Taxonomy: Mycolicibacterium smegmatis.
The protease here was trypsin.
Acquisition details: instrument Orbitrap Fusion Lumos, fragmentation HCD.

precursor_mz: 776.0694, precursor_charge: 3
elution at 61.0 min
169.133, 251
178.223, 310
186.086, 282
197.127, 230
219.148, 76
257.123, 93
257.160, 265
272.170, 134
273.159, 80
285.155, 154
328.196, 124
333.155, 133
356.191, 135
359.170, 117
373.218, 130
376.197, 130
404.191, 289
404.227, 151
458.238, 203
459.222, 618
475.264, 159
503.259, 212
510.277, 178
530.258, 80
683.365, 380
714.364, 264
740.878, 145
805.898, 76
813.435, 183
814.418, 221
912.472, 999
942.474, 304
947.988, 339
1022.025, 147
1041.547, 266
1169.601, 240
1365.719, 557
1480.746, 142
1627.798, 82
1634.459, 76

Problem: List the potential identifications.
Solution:
1. GGAVFAPVFDPVQVEVGFHTPR: 0.99

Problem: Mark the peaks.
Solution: 272.170 [y2 +PR] | 373.218 [y3 +T] | 510.277 [y4 +H] | 714.364 [y6 +GF] | 813.435 [y7 +V] | 942.474 [y8 +E] | 1041.547 [y9 +V] | 1169.601 [y10 +Q] | 1365.719 [y12 +PV] | 683.365 [y12++] | 1480.746 [y13 +D] | 740.878 [y13++] | 814.418 [y14++ +F] | 912.472 [y16++ +PV] | 947.988 [y17++ +A] | 186.086 [b3 +GGA] | 285.155 [b4 +V] | 503.259 [b6 +FA] | 356.191 [y3-NH3] | 805.898 [y14-NH3++] | 257.160 [a4] | 475.264 [a6] | 169.133 [PV-CO internal] | 197.127 [PV internal] | 459.222 [PVFD internal]